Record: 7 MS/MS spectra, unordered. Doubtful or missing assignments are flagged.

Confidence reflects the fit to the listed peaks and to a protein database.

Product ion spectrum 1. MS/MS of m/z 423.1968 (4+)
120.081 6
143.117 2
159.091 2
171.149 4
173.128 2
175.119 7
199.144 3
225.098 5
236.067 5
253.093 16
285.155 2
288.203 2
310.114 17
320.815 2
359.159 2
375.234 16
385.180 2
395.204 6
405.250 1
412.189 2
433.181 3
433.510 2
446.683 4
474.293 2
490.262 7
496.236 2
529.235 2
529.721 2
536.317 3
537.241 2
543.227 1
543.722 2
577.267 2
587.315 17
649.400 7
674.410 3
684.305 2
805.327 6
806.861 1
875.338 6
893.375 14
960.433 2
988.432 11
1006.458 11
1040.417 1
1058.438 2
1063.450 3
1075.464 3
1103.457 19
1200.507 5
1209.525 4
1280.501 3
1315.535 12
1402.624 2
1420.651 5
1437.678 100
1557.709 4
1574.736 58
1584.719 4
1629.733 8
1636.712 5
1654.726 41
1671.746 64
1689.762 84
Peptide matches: unidentified
Observed mass: 1688.758 Da

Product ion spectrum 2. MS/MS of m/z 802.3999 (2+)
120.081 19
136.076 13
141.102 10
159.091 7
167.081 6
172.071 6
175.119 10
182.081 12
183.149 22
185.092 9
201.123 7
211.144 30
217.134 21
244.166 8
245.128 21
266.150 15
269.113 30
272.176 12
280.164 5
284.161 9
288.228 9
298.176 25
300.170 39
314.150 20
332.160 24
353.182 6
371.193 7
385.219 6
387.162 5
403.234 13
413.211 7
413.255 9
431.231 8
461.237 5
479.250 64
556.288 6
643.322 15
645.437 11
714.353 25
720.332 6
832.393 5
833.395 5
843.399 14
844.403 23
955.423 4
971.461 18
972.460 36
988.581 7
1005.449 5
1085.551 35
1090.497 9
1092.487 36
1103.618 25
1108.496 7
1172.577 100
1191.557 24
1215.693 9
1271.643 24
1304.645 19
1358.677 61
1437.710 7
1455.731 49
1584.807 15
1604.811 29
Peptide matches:
- LWLVSS(+27.99)GLAC(+57.02)GAWR [80%]
- LWLVS(+27.99)SGLAC(+57.02)GAWR [5%]
Observed mass: 1602.785 Da
Peaks accounted for for the first candidate:
120.081 19 ?
136.076 13 ?
141.102 10 ?
159.091 7 W immonium
167.081 6 ?
172.071 6 ?
175.119 10 y1
182.081 12 ?
183.149 22 ?
185.092 9 ?
201.123 7 ?
211.144 30 ?
217.134 21 ?
244.166 8 ?
245.128 21 ?
266.150 15 ?
269.113 30 ?
272.176 12 a2
280.164 5 ?
284.161 9 ?
288.228 9 ?
298.176 25 ?
300.170 39 b2
314.150 20 ?
332.160 24 ?
353.182 6 ?
371.193 7 ?
385.219 6 ?
387.162 5 ?
403.234 13 ?
413.211 7 ?
413.255 9 b3
431.231 8 ?
461.237 5 ?
479.250 64 ?
556.288 6 ?
643.322 15 ?
645.437 11 ?
714.353 25 ?
720.332 6 y6
832.393 5 ?
833.395 5 ?
843.399 14 ?
844.403 23 ?
955.423 4 ?
971.461 18 ?
972.460 36 ?
988.581 7 ?
1005.449 5 y9
1085.551 35 ?
1090.497 9 ?
1092.487 36 y10
1103.618 25 ?
1108.496 7 ?
1172.577 100 b11
1191.557 24 y11
1215.693 9 ?
1271.643 24 ?
1304.645 19 y12
1358.677 61 ?
1437.710 7 ?
1455.731 49 ?
1584.807 15 ?
1604.811 29 ?

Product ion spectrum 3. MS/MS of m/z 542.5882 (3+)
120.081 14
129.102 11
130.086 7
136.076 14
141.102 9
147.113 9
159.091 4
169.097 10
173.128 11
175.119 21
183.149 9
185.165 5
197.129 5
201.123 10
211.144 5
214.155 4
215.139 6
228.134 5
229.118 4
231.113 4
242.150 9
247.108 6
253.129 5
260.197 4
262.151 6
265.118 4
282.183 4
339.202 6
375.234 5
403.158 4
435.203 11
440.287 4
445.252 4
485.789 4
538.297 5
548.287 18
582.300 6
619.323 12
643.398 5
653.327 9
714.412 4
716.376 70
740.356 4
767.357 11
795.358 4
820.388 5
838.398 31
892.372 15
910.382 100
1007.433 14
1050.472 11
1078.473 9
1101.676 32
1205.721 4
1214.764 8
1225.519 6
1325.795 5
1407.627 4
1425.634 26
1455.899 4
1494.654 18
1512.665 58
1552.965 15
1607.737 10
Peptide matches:
- LSSLLNEDPAIMER and a calcium ion in place of two protons (+37.947 Da), position not fixed by the fragments [90%]
Observed mass: 1624.743 Da
Peaks accounted for:
120.081 14 ?
129.102 11 ?
130.086 7 ?
136.076 14 ?
141.102 9 PA-CO internal
147.113 9 ?
159.091 4 ?
169.097 10 PA internal
173.128 11 a2
175.119 21 y1
183.149 9 ?
185.165 5 ?
197.129 5 ?
201.123 10 b2
211.144 5 ?
214.155 4 ?
215.139 6 ?
228.134 5 LN internal
229.118 4 ?
231.113 4 ?
242.150 9 ?
247.108 6 ?
253.129 5 ?
260.197 4 ?
262.151 6 ?
265.118 4 ?
282.183 4 PAI internal
339.202 6 ?
375.234 5 ?
403.158 4 ?
435.203 11 y3
440.287 4 ?
445.252 4 ?
485.789 4 ?
538.297 5 ?
548.287 18 y4
582.300 6 ?
619.323 12 y5
643.398 5 ?
653.327 9 ?
714.412 4 ?
716.376 70 y6
740.356 4 ?
767.357 11 a7
795.358 4 b7
820.388 5 ?
838.398 31 ?
892.372 15 b8-H2O
910.382 100 b8
1007.433 14 b9
1050.472 11 a10
1078.473 9 b10
1101.676 32 ?
1205.721 4 ?
1214.764 8 ?
1225.519 6 y10
1325.795 5 ?
1407.627 4 y12-H2O
1425.634 26 y12
1455.899 4 ?
1494.654 18 y13-H2O
1512.665 58 y13
1552.965 15 ?
1607.737 10 ?

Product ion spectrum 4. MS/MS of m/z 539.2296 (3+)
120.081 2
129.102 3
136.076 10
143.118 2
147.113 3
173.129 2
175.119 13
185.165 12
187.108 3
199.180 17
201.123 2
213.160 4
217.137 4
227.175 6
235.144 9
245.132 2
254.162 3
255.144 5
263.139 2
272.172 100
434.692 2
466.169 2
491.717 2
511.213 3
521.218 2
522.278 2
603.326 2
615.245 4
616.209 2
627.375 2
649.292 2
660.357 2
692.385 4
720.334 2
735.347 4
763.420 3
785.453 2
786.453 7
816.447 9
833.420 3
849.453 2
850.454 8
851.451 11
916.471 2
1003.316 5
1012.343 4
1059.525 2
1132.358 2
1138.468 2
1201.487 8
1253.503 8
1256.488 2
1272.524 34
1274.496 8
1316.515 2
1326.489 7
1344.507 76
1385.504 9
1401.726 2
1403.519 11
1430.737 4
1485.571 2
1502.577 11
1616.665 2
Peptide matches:
- IVEYVPENSC(+57.02)DPR with a calcium ion in place of two protons (+37.947 Da) (unlocalised) [90%]
Observed mass: 1614.667 Da
Peaks accounted for:
120.081 2 ?
129.102 3 ?
136.076 10 Y immonium
143.118 2 ?
147.113 3 ?
173.129 2 ?
175.119 13 y1
185.165 12 a2
187.108 3 ?
199.180 17 ?
201.123 2 ?
213.160 4 b2
217.137 4 ?
227.175 6 ?
235.144 9 YV-CO internal
245.132 2 ?
254.162 3 y2-H2O
255.144 5 y2-NH3
263.139 2 YV internal
272.172 100 y2
434.692 2 ?
466.169 2 ?
491.717 2 ?
511.213 3 ?
521.218 2 ?
522.278 2 ?
603.326 2 ?
615.245 4 ?
616.209 2 ?
627.375 2 ?
649.292 2 ?
660.357 2 ?
692.385 4 ?
720.334 2 ?
735.347 4 ?
763.420 3 ?
785.453 2 ?
786.453 7 ?
816.447 9 ?
833.420 3 ?
849.453 2 ?
850.454 8 ?
851.451 11 ?
916.471 2 ?
1003.316 5 ?
1012.343 4 y8
1059.525 2 ?
1132.358 2 ?
1138.468 2 ?
1201.487 8 ?
1253.503 8 ?
1256.488 2 ?
1272.524 34 ?
1274.496 8 ?
1316.515 2 a11
1326.489 7 b11-H2O
1344.507 76 b11
1385.504 9 y11-H2O
1401.726 2 ?
1403.519 11 y11
1430.737 4 ?
1485.571 2 y12-NH3
1502.577 11 y12
1616.665 2 ?

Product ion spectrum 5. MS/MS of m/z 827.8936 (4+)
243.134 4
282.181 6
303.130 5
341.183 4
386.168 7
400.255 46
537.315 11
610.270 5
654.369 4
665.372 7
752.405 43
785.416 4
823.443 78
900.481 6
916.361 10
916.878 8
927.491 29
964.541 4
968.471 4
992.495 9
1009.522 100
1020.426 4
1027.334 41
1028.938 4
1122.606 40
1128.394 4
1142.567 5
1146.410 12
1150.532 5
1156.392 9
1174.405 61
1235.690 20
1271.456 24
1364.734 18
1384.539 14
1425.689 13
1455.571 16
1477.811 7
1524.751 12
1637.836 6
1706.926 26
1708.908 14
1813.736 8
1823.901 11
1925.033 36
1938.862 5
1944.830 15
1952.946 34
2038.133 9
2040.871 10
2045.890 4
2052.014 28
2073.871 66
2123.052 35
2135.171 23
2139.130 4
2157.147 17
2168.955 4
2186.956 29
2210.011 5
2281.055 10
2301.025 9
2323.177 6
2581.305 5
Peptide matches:
- SNTTYC(+57.02)YDFPLAFGTALELLWASQHPGVK with a sodium ion in place of a proton (+21.982 Da); the site is not settled [90%]
Observed mass: 3307.545 Da
Peaks accounted for:
243.134 4 LE internal
282.181 6 PLA internal
303.130 5 b3
341.183 4 ?
386.168 7 b4-H2O
400.255 46 y4
537.315 11 y5
610.270 5 ?
654.369 4 ?
665.372 7 y6
752.405 43 y7
785.416 4 ?
823.443 78 y8
900.481 6 ?
916.361 10 ?
916.878 8 ?
927.491 29 y17(2+)
964.541 4 ?
968.471 4 ?
992.495 9 y9-NH3
1009.522 100 y9
1020.426 4 ?
1027.334 41 b8
1028.938 4 ?
1122.606 40 y10
1128.394 4 ?
1142.567 5 ?
1146.410 12 a9
1150.532 5 ?
1156.392 9 b9-H2O
1174.405 61 b9
1235.690 20 y11
1271.456 24 b10
1364.734 18 y12
1384.539 14 b11
1425.689 13 ?
1455.571 16 b12
1477.811 7 y13
1524.751 12 ?
1637.836 6 ?
1706.926 26 y16
1708.908 14 ?
1813.736 8 b16-H2O
1823.901 11 ?
1925.033 36 y18
1938.862 5 ?
1944.830 15 b17
1952.946 34 ?
2038.133 9 y19
2040.871 10 ?
2045.890 4 a18
2052.014 28 ?
2073.871 66 b18
2123.052 35 ?
2135.171 23 y20
2139.130 4 ?
2157.147 17 ?
2168.955 4 b19-H2O
2186.956 29 b19
2210.011 5 ?
2281.055 10 ?
2301.025 9 ?
2323.177 6 ?
2581.305 5 ?

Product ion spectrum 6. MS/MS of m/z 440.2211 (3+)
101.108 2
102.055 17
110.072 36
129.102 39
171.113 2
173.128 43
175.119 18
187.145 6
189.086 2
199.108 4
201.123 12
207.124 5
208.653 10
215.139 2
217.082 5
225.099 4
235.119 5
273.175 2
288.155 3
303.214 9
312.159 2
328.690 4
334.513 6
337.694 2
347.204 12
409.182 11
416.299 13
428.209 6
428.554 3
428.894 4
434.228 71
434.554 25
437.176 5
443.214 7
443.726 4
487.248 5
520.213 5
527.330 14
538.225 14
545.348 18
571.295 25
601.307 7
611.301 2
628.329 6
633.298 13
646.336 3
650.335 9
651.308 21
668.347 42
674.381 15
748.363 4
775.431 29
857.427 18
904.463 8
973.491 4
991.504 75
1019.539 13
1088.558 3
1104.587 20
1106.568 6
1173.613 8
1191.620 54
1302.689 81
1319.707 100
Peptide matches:
- E(-18.01)TSHTLPHSATR [40%]
- ET(-18.01)SHTLPHSATR [30%]
- ETS(-18.01)HTLPHSATR [10%]
Observed mass: 1317.641 Da
Peaks accounted for for the first candidate:
101.108 2 ?
102.055 17 ?
110.072 36 H immonium
129.102 39 ?
171.113 2 ?
173.128 43 ?
175.119 18 y1
187.145 6 ?
189.086 2 ?
199.108 4 ?
201.123 12 ?
207.124 5 ?
208.653 10 ?
215.139 2 ?
217.082 5 ?
225.099 4 ?
235.119 5 ?
273.175 2 ?
288.155 3 ?
303.214 9 ?
312.159 2 ?
328.690 4 ?
334.513 6 ?
337.694 2 ?
347.204 12 y3
409.182 11 a4
416.299 13 ?
428.209 6 ?
428.554 3 ?
428.894 4 ?
434.228 71 ?
434.554 25 ?
437.176 5 b4
443.214 7 b8(2+)
443.726 4 ?
487.248 5 ?
520.213 5 b5-H2O
527.330 14 ?
538.225 14 b5
545.348 18 ?
571.295 25 y5
601.307 7 ?
611.301 2 ?
628.329 6 ?
633.298 13 b6-H2O
646.336 3 ?
650.335 9 y6-H2O
651.308 21 b6
668.347 42 y6
674.381 15 ?
748.363 4 b7
775.431 29 ?
857.427 18 ?
904.463 8 ?
973.491 4 ?
991.504 75 ?
1019.539 13 y9
1088.558 3 y10-H2O
1104.587 20 ?
1106.568 6 y10
1173.613 8 ?
1191.620 54 ?
1302.689 81 ?
1319.707 100 ?

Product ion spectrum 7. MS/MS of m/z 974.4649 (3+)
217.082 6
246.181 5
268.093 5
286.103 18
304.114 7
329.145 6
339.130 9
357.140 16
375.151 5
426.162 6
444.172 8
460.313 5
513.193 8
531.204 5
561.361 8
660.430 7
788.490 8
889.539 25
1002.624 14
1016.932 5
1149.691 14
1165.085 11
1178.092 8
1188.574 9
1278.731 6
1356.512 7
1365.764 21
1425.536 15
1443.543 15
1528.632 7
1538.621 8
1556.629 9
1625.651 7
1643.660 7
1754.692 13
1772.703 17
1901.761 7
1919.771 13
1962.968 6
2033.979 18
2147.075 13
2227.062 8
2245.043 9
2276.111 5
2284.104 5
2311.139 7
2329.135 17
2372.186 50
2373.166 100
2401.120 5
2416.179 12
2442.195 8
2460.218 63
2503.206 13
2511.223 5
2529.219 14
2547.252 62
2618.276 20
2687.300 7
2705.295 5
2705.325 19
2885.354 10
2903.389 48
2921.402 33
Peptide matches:
- ESSASSPELATEESISEFLTQVTTLVK plus a calcium ion in place of two protons (+37.947 Da), site not determined [90%]
Observed mass: 2920.373 Da
Peaks accounted for:
217.082 6 b2
246.181 5 y2
268.093 5 ?
286.103 18 b3-H2O
304.114 7 b3
329.145 6 ?
339.130 9 ?
357.140 16 b4-H2O
375.151 5 b4
426.162 6 ?
444.172 8 b5-H2O
460.313 5 y4
513.193 8 ?
531.204 5 b6-H2O
561.361 8 y5
660.430 7 y6
788.490 8 y7
889.539 25 y8
1002.624 14 y9
1016.932 5 ?
1149.691 14 y10
1165.085 11 ?
1178.092 8 y21-H2O(2+)
1188.574 9 ?
1278.731 6 y11
1356.512 7 b13
1365.764 21 y12
1425.536 15 b14-H2O
1443.543 15 b14
1528.632 7 a15
1538.621 8 b15-H2O
1556.629 9 b15
1625.651 7 b16-H2O
1643.660 7 b16
1754.692 13 b17-H2O
1772.703 17 b17
1901.761 7 b18-H2O
1919.771 13 b18
1962.968 6 y17
2033.979 18 y18
2147.075 13 y19
2227.062 8 ?
2245.043 9 ?
2276.111 5 y20
2284.104 5 ?
2311.139 7 ?
2329.135 17 ?
2372.186 50 ?
2373.166 100 y21
2401.120 5 ?
2416.179 12 ?
2442.195 8 y22-H2O
2460.218 63 y22
2503.206 13 ?
2511.223 5 ?
2529.219 14 y23-H2O
2547.252 62 y23
2618.276 20 y24
2687.300 7 y25-H2O
2705.295 5 y25
2705.325 19 ?
2885.354 10 ?
2903.389 48 ?
2921.402 33 prec

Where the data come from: Taxon: Arabidopsis thaliana. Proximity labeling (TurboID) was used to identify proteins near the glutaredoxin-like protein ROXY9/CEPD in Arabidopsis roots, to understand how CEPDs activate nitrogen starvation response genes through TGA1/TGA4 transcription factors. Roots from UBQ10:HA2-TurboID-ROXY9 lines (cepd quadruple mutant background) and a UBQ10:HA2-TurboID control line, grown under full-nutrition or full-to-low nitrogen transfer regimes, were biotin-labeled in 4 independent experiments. Digestion was done with trypsin. Note that the instrument was Q Exactive HF. Fragment peaks have been charge-reduced to 1+ wherever their charge could be determined.